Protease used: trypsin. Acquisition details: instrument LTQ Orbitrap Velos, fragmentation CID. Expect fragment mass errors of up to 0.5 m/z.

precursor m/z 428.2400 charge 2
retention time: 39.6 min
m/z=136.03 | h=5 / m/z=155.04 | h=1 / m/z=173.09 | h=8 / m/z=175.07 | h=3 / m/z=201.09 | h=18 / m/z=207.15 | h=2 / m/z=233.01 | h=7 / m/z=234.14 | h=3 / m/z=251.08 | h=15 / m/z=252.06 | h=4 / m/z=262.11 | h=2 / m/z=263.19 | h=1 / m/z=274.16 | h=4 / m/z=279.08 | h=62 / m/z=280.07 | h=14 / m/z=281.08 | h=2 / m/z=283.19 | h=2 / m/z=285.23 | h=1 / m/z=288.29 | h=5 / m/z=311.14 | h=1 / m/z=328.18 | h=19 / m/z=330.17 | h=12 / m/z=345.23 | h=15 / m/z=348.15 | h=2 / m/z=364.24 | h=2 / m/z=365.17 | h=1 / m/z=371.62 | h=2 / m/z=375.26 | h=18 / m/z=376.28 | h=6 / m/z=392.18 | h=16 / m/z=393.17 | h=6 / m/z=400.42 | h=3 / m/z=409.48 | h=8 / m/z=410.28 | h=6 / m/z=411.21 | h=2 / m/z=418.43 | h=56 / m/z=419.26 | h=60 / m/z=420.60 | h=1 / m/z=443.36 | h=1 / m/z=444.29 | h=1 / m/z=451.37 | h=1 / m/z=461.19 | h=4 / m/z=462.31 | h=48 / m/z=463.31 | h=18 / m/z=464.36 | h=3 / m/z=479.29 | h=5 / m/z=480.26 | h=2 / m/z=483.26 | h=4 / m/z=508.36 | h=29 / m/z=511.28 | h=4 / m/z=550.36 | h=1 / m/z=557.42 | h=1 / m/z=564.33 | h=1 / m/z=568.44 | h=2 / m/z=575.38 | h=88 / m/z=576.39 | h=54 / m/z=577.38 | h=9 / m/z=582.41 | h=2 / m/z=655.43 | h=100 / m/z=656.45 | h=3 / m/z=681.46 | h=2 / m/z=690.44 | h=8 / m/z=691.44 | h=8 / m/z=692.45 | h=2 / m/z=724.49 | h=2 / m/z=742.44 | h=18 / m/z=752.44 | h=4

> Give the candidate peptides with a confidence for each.
LSFYAVR [99%]

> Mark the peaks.
655.43 y5
419.26 parent-18(2+)
508.36 y4
328.18 y5(2+) or y3-17
742.44 y6
201.09 b2
345.23 y3
330.17 b3-18
173.09 a2
136.03 imm. Y
274.16 y2
511.28 b4
483.26 a4
175.07 y1
656.45 y5 13C
582.41 b5
724.49 y6-18
348.15 b3

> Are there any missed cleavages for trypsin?
It has none.

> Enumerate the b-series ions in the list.
b2, b3, b4 and b5.

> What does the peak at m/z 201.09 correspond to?
Ion: b2. m/z: 201.09. Corresponds to the first 2 residues (LS), charge 1+.

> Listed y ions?
y1, y2, y3, y4, y5 and y6.